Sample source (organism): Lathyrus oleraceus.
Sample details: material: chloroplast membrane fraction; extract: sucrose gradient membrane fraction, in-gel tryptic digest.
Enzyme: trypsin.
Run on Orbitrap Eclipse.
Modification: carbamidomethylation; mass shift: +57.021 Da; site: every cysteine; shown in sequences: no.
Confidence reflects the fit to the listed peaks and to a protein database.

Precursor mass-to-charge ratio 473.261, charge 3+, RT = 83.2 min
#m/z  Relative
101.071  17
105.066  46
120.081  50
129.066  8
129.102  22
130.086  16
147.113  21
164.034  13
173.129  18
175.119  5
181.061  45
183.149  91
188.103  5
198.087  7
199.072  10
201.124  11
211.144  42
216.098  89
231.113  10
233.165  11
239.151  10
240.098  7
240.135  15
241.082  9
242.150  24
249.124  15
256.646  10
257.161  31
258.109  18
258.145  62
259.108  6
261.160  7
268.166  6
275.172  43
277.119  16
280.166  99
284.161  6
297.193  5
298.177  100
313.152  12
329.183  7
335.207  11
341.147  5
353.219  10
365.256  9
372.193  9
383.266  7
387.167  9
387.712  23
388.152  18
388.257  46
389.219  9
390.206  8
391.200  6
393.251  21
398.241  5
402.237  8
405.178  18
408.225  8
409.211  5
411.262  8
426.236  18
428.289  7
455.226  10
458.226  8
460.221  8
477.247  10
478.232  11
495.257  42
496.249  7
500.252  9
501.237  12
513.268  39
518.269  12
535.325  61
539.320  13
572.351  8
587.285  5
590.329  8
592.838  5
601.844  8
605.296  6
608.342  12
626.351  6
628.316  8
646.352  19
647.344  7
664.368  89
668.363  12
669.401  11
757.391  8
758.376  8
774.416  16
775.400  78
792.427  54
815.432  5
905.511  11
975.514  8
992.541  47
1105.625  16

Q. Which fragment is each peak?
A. 101.07 immonium Q | 120.08 immonium F | 129.10 y(1)-H2O | 130.09 y(1)-NH3 | 147.11 y(1) | 173.13 internal LS-CO | 183.15 internal PL-CO | 188.10 a(2) | 198.09 b(2)-H2O | 199.07 b(2)-NH3 | 201.12 internal LS | 211.14 internal PL | 216.10 b(2) | 233.17 internal FL-CO | 240.10 internal QE-H2O | 242.15 internal IQ | 249.12 internal EF-CO | 257.16 y(2)-H2O | 258.11 internal QE | 258.15 y(2)-NH3 | 259.11 internal EF-H2O | 261.16 internal FL | 268.17 y(4)(2+) | 275.17 y(2) | 277.12 internal EF | 280.17 internal PLS-H2O | 298.18 internal PLS | 313.15 b(3) | 329.18 internal SIQ | 372.19 internal EFL-H2O | 387.17 internal QEF-H2O | 387.71 y(6)-H2O(2+) | 388.26 y(3) | 389.22 internal FLQ | 390.21 internal EFL | 398.24 a(4) | 405.18 internal QEF | 408.23 b(4)-H2O | 409.21 b(4)-NH3 | 411.26 internal PLSI | 426.24 b(4) | 458.23 internal SIQE | 495.26 b(5)-H2O | 513.27 b(5) | 535.33 y(4) | 539.32 internal PLSIQ | 592.84 y(10)-H2O(2+) | 601.84 y(10)(2+) | 608.34 b(6)-H2O | 626.35 b(6) | 646.35 y(5)-H2O | 647.34 y(5)-NH3 | 664.37 y(5) | 668.36 internal PLSIQE | 774.42 y(6)-H2O | 775.40 y(6)-NH3 | 792.43 y(6) | 905.51 y(7) | 975.51 y(8)-NH3 | 992.54 y(8) | 1105.63 y(9)

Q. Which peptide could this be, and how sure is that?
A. SQPLSIQEFLQK
Conf.: confident, 99%

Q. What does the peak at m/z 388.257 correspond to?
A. Assignment for m/z 388.257: y(3), i.e. the last 3 residues (LQK), charge 1+.

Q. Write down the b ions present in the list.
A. b2, b3, b4, b5 and b6.